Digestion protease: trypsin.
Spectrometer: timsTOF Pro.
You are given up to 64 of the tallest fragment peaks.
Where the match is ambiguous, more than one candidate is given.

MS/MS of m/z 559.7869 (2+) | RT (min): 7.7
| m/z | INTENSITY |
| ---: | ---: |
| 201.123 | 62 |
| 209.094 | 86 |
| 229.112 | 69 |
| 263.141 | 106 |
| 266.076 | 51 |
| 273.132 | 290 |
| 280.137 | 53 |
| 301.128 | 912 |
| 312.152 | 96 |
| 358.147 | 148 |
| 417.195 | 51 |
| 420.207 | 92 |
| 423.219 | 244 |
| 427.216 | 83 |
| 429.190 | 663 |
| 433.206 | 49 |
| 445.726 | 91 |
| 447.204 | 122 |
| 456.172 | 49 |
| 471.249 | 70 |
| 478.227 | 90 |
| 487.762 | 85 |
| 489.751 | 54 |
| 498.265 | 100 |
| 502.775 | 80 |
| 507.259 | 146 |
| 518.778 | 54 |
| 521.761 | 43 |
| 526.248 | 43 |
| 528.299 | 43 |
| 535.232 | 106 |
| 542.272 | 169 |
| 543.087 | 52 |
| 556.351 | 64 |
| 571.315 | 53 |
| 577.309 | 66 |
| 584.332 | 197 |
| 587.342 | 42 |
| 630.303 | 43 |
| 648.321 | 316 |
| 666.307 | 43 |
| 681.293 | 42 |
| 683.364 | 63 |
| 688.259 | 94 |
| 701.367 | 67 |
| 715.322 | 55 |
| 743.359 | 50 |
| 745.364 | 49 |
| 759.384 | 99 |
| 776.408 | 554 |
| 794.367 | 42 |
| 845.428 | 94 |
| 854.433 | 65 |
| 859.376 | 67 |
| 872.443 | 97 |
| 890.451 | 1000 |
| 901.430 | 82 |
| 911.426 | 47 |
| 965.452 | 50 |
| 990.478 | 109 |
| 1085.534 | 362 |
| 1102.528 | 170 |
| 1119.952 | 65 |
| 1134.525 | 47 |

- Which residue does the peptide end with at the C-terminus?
  Lysine (K)

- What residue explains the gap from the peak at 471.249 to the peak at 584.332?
  The peaks are 113.083 apart, matching leucine or isoleucine (L/I) with residue mass 113.084.

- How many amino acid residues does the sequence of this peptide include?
  Its length is 10 residues.

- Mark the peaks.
  y_4 = 420.207, y_5 +D = 535.232, y_6 +L = 648.321, y_7 +K = 776.408, y_8 +N = 890.451, y_8(2+) = 445.726, b_2 +DI = 229.112, b_4 +NK = 471.249, b_5 +L = 584.332, y_6-H2O = 630.303, y_7-NH3 = 759.384, y_8-H2O = 872.443, b_9-NH3(2+) = 478.227, a_2 = 201.123

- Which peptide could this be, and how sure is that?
    DINKLDESGK [high]